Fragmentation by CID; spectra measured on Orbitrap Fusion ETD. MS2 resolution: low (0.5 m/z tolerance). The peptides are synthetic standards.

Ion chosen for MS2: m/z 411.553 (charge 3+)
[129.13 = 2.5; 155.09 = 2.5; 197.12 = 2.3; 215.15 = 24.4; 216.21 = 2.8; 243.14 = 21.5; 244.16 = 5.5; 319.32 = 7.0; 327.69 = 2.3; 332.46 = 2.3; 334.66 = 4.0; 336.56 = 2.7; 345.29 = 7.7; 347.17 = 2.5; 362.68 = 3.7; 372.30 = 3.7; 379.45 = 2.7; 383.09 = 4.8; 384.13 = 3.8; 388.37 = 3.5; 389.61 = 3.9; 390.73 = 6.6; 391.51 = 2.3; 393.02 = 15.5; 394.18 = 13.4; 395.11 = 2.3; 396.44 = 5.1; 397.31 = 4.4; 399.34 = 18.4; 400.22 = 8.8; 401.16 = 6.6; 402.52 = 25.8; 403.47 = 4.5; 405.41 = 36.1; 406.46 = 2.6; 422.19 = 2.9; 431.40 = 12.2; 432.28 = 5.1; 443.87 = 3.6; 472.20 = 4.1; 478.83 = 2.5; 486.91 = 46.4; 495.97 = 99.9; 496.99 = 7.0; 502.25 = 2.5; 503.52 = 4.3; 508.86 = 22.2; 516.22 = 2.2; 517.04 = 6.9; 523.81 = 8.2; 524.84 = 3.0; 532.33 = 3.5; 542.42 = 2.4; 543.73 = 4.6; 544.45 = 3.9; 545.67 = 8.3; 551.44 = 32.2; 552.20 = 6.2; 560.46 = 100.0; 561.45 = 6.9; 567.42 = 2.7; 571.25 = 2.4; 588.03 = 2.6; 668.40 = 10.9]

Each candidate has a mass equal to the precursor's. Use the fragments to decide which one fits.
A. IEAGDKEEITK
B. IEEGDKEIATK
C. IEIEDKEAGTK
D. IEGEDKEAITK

Best fit: B

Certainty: 99%
Ions assigned: 215.15 a2 or b4++, 243.14 b2, 319.32 y3, 372.30 b3, 431.40 y8++, 486.91 y9-H2O++, 495.97 y9++, 551.44 y10-H2O++, 560.46 y10++